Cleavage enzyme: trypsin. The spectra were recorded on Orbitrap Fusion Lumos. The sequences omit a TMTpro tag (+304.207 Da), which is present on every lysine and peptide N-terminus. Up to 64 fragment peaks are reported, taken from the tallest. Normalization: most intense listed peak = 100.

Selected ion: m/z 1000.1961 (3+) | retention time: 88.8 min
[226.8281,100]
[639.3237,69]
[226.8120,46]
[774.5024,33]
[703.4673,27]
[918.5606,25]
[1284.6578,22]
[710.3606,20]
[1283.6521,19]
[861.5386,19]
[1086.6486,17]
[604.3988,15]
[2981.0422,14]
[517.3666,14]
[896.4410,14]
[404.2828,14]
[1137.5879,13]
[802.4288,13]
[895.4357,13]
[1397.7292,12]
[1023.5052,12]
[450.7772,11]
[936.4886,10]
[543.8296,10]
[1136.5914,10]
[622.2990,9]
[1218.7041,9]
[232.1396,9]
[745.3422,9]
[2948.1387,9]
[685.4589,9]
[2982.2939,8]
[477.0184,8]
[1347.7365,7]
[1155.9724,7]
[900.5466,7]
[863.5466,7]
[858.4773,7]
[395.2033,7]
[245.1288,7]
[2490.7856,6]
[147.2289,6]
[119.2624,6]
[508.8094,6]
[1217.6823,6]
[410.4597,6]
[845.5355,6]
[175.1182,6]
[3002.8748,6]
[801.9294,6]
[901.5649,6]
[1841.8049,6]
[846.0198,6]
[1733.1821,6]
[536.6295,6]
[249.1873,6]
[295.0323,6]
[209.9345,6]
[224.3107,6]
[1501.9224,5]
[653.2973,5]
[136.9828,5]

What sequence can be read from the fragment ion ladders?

The precursor appears at m/z 1000.1961 with charge 3+; its neutral mass is 2997.566 Da.

Starting from water plus a proton (19.018), the y series reads from the C-terminus:
y1 175.1182: +156.1004 = R
y2 232.1396: +57.0214 = G
y3 395.2033: +163.0637 = Y
y5 639.3237: +244.1204 = a gap consistent with F + P, or L/I + M
y6 710.3606: +71.0369 = A
y8 895.4357: +185.0751 = a gap consistent with A + N, or G + Q
y9 1023.5052: +128.0695 = Q
y10 1136.5914: +113.0862 = L/I
y11 1283.6521: +147.0607 = F
From the final y ion to the full peptide (MH+): 1714.92 = an unresolved gap

We read the b series from the N-terminus, starting from a proton (1.007):
b1 404.2828: +403.2755 = V with the terminal +304.21
b2 517.3666: +113.0838 = L/I
b3 604.3988: +87.0322 = S
b4 703.4673: +99.0685 = V
b5 774.5024: +71.0351 = A
b6 861.5386: +87.0362 = S
b7 918.5606: +57.0220 = G
b9 1086.6486: +168.0880 = a gap consistent with A + P
b10 1217.6823: +131.0337 = M

Between the cleavages of b 1217.6823 and y 1283.6521, by the precursor mass: 498.25 = an unresolved gap

Together the steps give VLSVASG(168.0880 Da)M(498.25 Da)FLQ(185.0751 Da)A(244.1204 Da)YGR, with each open stretch written as its mass. L = Leu or Ile.

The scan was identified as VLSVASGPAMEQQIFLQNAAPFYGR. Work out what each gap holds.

Gap 168.0880 -> PA (168.090)
Gap 498.25 -> EQQI (498.244)
Gap 185.0751 -> NA (185.080)
Gap 244.1204 -> PF (244.121)
Whole peptide: calculated 2997.571 Da, measured 2997.566.

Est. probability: 99%
Peaks accounted for: 175.12 (y1), 232.14 (y2), 245.13 (PF internal), 395.20 (y3), 404.28 (b1), 517.37 (b2), 604.40 (b3), 622.30 (y5-NH3), 639.32 (y5), 685.46 (b4-H2O), 703.47 (b4), 710.36 (y6), 774.50 (b5), 861.54 (b6), 895.44 (y8), 896.44 (y8+i), 900.55 (b7-H2O), 918.56 (b7), 1023.51 (y9), 1086.65 (b9), 1136.59 (y10), 1137.59 (y10+i), 1217.68 (b10), 1283.65 (y11), 1284.66 (y11+i)